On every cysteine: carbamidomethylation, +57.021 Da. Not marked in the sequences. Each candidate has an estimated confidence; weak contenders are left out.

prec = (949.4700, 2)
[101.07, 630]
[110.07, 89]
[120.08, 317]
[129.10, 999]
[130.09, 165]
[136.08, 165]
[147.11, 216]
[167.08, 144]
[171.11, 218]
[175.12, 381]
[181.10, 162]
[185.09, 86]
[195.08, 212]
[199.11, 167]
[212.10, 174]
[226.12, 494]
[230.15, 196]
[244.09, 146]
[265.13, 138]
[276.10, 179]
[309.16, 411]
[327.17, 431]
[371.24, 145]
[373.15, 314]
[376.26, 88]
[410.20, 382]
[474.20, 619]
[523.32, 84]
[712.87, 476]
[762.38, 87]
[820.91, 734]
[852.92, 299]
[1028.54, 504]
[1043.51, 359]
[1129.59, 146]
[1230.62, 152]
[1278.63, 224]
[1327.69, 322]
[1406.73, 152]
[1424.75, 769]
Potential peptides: {"TPQM[Oxidation]PPTTPSSSFFTKK": "near certain, 99%"}
Mods: oxidation on M4 | Calculated mass: 1896.9292 Da | Precursor error: -2.0 ppm | Matched intensity: 74% | Measured neutral mass: 1896.925 Da | Stretches of unproven order: T1-P2, P9-F13, T15-K16
Explained peaks: 129.10 [y1-H2O+], 1424.75 [y13+], 101.07 [immonium Q], 474.20 [b4+], 1028.54 [y9+], 226.12 [PQ internal], 712.87 [y13++], 327.17 [b3+], 309.16 [b3-H2O+], 410.20 [b4-CH4SO+], 1327.69 [y12+], 120.08 [immonium F], 373.15 [PQM[Oxidation] internal], 171.11 [a2+], 147.11 [y1+], 230.15 [TK internal], 276.10 [QM[Oxidation] internal], 199.11 [b2+], 130.09 [y1-NH3+], 181.10 [b2-H2O+], 1230.62 [y11+], 1406.73 [y13-H2O+], 1129.59 [y10+], 167.08 [PS-H2O internal], 376.26 [y3+], 185.09 [PS internal], 523.32 [y4+]

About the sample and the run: Sample source (organism): Homo sapiens. Experimental condition: strain: HUVEC (primary human umbilical vein endothelial cells); material: endothelial cells; treatment: interleukin 1-beta; extract: nuclear protein fraction; method: label-free DDA, Q Exactive. Cleaved with trypsin. The spectra were recorded with HCD fragmentation.